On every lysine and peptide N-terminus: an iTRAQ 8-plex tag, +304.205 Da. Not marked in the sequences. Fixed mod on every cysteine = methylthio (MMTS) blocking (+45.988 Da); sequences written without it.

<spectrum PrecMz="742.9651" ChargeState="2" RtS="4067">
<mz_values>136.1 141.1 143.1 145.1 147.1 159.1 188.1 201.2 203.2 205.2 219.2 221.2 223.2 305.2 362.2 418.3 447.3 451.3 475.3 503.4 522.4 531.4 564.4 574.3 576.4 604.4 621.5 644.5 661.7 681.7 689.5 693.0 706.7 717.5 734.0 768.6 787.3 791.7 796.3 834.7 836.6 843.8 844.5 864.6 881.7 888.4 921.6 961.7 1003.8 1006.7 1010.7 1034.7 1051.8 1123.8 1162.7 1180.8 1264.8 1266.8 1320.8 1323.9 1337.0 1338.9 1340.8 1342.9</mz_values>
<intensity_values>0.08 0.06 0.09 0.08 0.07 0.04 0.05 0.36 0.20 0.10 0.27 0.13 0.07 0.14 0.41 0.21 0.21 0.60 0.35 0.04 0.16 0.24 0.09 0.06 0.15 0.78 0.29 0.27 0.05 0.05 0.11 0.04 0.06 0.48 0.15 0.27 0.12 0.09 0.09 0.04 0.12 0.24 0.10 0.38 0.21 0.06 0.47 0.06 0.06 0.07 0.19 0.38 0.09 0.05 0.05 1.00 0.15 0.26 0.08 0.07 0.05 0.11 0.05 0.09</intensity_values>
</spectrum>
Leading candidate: GLELFGIK
Confidence: 0.99
Mods: only the fixed ones | Molecular formula: C56[13C]14H117N15[15N]2O17 | Calculated mass: 1483.9224 Da | Error: -4.5 ppm | Intensity explained: 50% | Bond coverage: 7 of 7 | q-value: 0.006 | Precursor neutral mass: 1483.916 Da | Order not fixed by the main ion series: none
Labelled peaks:
y1 +K	451.3
y2 +I	564.4
y3 +G	621.5
y4 +F	768.6
y5 +L	881.7
y6 +E	1010.7
y7 +L	1123.8
b1 +G	362.2
b2 +L	475.3
b3 +E	604.4
b4 +L	717.5
b5 +F	864.6
b6 +G	921.6
b7 +I	1034.7
a2	447.3
a3	576.4
a4	689.5
a5	836.6
a7	1006.7
parent-18^2	734.0

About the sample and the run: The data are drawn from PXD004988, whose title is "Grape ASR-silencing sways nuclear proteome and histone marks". The sample comes from Vitis vinifera. The digesting enzyme was trypsin. Source instrument: LTQ Orbitrap Velos. MS2 resolution: low (0.5 m/z tolerance).